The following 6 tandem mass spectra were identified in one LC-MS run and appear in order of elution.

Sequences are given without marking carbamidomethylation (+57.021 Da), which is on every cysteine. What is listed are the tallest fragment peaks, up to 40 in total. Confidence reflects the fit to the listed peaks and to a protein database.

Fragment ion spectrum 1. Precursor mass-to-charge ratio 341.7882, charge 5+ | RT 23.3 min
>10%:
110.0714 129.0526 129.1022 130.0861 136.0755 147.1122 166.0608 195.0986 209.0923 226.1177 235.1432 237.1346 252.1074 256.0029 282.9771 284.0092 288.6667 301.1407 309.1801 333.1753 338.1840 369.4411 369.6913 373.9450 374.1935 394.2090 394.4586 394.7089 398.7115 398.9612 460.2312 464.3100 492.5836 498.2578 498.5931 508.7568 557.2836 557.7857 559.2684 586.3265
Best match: LVHNKPPTMKPEGEK
Conf.: confident
Intensity explained: 26% | Precursor neutral mass: 1703.905 Da | Order not fixed by the main ion series: L1-V2, H3-K5, T8-K10, P11-E12, G13-E14
Peak identities: 110.07 (Imm-H) | 129.10 (y1-18) | 130.09 (y1-17) | 147.11 (y1) | 333.18 (y3) | 338.18 (prec-18^5) | 460.23 (y8^2) | 498.26 (y13^3) | 508.76 (y9^2) | 557.28 (y10^2) | 559.27 (y5)

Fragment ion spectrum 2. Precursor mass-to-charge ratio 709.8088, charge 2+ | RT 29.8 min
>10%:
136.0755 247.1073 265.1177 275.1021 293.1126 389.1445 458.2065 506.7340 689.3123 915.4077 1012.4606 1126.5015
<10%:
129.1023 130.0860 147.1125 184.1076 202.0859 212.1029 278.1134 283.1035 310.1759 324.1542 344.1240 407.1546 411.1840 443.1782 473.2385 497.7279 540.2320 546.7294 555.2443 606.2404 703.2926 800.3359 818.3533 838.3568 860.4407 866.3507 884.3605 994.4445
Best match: EYNPPESEYYK
Conf.: confident
Intensity explained: 85% | Precursor neutral mass: 1417.603 Da | Order not fixed by the main ion series: E1-Y2, S7-E8
Peak identities: 129.10 (y1-18) | 130.09 (y1-17) | 136.08 (Imm-Y) | 147.11 (y1) | 184.11 (int. NP-28) | 212.10 (int. NP) | 265.12 (a2) | 275.10 (b2-18) | 278.11 (int. YN) | 293.11 (b2) | 310.18 (y2) | 324.15 (int. PPE) | 389.14 (b3-18) | 407.15 (b3) | 411.18 (int. PPES) | 443.18 (int. PESE) | 458.21 (y7^2) | 473.24 (y3) | 497.73 (y8-18^2) | 506.73 (y8^2) | 540.23 (int. PPESE) | 555.24 (y9-17^2) | 606.24 (int. PESEY) | 689.31 (y5) | 703.29 (int. PPESEY) | 818.35 (y6) | 915.41 (y7) | 994.44 (y8-18) | 1012.46 (y8) | 1126.50 (y9)

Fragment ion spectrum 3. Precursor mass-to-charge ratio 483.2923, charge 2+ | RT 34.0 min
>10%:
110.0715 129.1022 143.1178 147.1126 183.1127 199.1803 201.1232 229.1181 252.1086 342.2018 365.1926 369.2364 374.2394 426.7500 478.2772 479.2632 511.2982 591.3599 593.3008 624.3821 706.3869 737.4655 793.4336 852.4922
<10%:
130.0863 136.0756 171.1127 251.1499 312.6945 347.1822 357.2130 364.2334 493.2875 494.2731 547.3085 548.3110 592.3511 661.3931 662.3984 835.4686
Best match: IDIIHNLK
Conf.: confident
Intensity explained: 84% | Precursor neutral mass: 964.570 Da | Order not fixed by the main ion series: none
Peak identities: 110.07 (Imm-H) | 129.10 (y1-18) | 130.09 (y1-17) | 147.11 (y1) | 201.12 (a2) | 229.12 (b2) | 251.15 (int. IH) | 252.11 (int. HN) | 312.69 (y5^2) | 342.20 (b3) | 357.21 (y3-17) | 364.23 (int. IIH) | 365.19 (int. IHN) | 369.24 (y6^2) | 374.24 (y3) | 426.75 (y7^2) | 478.28 (int. IIHN) | 479.26 (int. DIIH) | 493.29 (y4-18) | 494.27 (y4-17) | 511.30 (y4) | 624.38 (y5) | 706.39 (b6) | 737.47 (y6) | 835.47 (y7-17) | 852.49 (y7)

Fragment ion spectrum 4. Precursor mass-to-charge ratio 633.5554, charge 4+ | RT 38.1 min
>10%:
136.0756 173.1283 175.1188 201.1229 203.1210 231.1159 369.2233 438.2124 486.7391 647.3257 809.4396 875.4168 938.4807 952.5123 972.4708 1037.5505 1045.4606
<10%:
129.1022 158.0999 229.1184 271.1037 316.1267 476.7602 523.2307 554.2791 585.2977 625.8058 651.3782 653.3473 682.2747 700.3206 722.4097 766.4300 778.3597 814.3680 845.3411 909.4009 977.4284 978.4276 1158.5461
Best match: LSYPSHSSADINSSLPPMSTFHR
Conf.: probable
Intensity explained: 50% | Precursor neutral mass: 2530.192 Da | Order not fixed by the main ion series: L1-S2, Y3-D10, N12-L15, S19-H22
Peak identities: 136.08 (Imm-Y) | 173.13 (a2) | 175.12 (y1) | 201.12 (b2) | 229.12 (int. DI) | 438.21 (y7^2) | 486.74 (y8^2) | 523.23 (b10^2) | 647.33 (y5) | 778.36 (y6) | 875.42 (y7) | 972.47 (y8) | 1045.46 (b10) | 1158.55 (b11)

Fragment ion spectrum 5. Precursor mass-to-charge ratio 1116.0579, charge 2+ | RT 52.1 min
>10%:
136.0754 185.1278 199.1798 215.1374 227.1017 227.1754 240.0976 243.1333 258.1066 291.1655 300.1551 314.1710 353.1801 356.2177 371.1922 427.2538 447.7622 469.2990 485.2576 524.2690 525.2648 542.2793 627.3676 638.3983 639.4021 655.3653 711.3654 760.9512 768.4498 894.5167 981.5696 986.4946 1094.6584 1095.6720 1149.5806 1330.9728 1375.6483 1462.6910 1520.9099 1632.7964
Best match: ILELEGISPEYFQSVSFSGK isolated at M+1
Conf.: probable
Intensity explained: 58% | Precursor neutral mass: 2230.101 Da (M+1 peak) | Order not fixed by the main ion series: P9-Y11, F12-Q13, S14-V15, S16-F17, S18-K20
Peak identities: 136.08 (Imm-Y) | 199.18 (a2) | 215.14 (int. LE-28) | 227.10 (int. PE) | 227.18 (b2) | 243.13 (int. LE) | 291.17 (y3) | 300.16 (int. LEG) | 356.22 (b3) | 469.30 (b4) | 485.26 (int. LELE) | 525.26 (y5) | 627.37 (a6) | 655.37 (b6) | 711.37 (y7) | 768.45 (b7) | 986.49 (y9) | 1375.65 (y12) | 1462.69 (y13) | 1632.80 (y15)

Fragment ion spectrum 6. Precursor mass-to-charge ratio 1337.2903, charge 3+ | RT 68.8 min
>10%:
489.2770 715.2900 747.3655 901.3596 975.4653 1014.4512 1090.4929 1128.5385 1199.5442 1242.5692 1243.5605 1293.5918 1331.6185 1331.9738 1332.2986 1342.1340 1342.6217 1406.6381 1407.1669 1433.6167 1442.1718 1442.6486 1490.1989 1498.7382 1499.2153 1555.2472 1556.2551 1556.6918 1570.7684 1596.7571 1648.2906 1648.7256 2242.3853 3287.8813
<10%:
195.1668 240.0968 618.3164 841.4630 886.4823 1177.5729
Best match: AVDGDEQWILAEVVSYSHATNKYEVDDIDEEGKER
Conf.: probable
Intensity explained: 44% | Precursor neutral mass: 4008.849 Da | Order not fixed by the main ion series: A1-Q7, V13-S15, Y16-Y23, E24-D26, I28-D29, G32-R35
Peak identities: 489.28 (y4) | 618.32 (y5) | 715.29 (b7) | 747.37 (y6) | 901.36 (b8) | 975.47 (y8) | 1014.45 (b9) | 1090.49 (y9) | 1199.54 (y20^2) | 1331.62 (prec-17^3) | 1342.13 (y23^2) | 1406.64 (y24^2) | 1433.62 (y12) | 1442.17 (y25^2) | 1490.20 (y26-17^2) | 1498.74 (y26^2) | 1555.25 (y27^2) | 1648.29 (y28^2)

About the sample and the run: Sample source (organism): Homo sapiens. Digestion enzyme: trypsin. Peptides were fragmented with HCD.